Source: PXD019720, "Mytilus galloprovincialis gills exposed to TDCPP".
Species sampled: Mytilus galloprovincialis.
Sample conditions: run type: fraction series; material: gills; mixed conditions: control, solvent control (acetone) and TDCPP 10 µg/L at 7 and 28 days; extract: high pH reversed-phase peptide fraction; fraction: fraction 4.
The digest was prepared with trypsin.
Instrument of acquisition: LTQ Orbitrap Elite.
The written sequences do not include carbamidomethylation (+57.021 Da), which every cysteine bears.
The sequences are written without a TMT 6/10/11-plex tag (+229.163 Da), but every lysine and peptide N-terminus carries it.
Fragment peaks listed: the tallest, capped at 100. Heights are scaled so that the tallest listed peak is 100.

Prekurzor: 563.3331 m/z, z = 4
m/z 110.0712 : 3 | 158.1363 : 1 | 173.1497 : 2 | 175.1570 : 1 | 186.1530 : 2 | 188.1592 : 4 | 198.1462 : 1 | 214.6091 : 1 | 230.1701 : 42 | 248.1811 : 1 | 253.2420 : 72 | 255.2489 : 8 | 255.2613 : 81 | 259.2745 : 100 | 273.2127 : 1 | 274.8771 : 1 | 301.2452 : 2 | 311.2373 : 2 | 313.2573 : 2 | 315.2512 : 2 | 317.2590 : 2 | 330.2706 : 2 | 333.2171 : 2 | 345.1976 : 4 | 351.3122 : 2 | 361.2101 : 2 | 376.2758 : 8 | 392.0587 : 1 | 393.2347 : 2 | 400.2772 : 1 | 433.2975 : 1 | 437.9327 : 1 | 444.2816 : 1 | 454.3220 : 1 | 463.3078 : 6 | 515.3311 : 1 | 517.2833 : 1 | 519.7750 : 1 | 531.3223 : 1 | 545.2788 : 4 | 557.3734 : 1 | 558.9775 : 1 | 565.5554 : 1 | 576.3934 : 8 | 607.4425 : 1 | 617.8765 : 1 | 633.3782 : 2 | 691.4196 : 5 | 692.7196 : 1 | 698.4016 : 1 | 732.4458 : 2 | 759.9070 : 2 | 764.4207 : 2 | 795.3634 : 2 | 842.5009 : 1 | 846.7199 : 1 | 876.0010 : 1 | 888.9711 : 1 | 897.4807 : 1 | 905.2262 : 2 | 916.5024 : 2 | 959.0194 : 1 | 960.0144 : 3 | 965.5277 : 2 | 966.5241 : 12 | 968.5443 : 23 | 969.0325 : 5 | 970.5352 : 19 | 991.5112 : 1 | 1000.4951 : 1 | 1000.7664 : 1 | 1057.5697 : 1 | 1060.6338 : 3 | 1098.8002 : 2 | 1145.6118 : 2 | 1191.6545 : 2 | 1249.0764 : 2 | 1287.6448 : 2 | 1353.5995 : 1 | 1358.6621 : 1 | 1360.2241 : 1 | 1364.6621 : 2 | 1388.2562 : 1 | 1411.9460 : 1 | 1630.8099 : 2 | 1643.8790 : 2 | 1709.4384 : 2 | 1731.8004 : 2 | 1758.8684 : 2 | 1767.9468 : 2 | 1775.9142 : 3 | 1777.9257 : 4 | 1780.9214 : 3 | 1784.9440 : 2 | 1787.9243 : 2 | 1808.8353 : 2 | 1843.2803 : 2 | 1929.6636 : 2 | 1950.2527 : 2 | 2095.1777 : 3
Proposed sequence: DAEKNEGKDLSK
Assignment confidence: 90%
Mods: only the fixed ones
Chemical formula: C86[13C]16H172N20[15N]4O31
Error: -0.2 ppm
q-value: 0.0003
Protein: 26S proteasome regulatory subunit N8 (MGAL_10B046424, A0A8B6GN58)
Residues: 173-184
Species: Mytilus galloprovincialis
Neutral mass: 2249.303 Da
Order not fixed by the main ion series: A2-E3, K4-N5, G7-K8
Interpreted peaks: 376.2758 [y1], 463.3078 [y2], 576.3934 [y3], 691.4196 [y4], 617.8765 [y7^2], 345.1976 [b1], 545.2788 [b3], 1145.6118 [b6], 558.9775 [b9^3], 517.2833 [a3], 230.1701 [intact tag]